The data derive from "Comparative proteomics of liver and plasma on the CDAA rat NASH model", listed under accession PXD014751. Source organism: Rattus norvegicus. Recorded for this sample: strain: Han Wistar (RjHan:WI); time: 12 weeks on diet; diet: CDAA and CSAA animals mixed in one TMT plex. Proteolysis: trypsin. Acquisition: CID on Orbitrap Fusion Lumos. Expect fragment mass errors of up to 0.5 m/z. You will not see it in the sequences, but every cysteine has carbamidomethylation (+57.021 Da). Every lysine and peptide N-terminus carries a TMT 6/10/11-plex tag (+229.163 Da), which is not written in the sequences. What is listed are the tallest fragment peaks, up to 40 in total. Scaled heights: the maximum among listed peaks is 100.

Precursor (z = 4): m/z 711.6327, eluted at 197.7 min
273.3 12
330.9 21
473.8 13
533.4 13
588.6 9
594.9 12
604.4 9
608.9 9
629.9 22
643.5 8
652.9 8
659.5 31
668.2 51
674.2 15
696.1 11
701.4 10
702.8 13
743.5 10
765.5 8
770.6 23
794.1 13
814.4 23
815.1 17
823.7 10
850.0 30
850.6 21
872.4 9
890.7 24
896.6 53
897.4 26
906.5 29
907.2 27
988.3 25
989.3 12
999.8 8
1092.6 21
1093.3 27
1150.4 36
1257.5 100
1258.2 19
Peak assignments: 330.9 is y2 +RR | 273.3 is y4²⁺ +VD | 770.6 is y13²⁺ | 652.9 is b9²⁺ | 701.4 is b10²⁺ +P | 814.4 is b12²⁺ +PE | 850.0 is b13²⁺ +A | 906.5 is b14²⁺ +I | 999.8 is b15²⁺ +W | 1092.6 is b17²⁺ +AD | 1150.4 is b18²⁺ +D | 1257.5 is b20²⁺ +VD | 608.9 is y10²⁺ or y15³⁺
Proposed peptide: GVFPLLYREPPEAIWADDVDRR, secure, 99%
Modified residues: only the fixed ones
Chemical formula: C128[13C]4H200N33[15N]O36
Mass error: +1.7 ppm
Bonds covered: 9 of 21
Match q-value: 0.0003
From protein: Pyruvate kinase PKLR (Pklr, P12928)
Species: Rattus norvegicus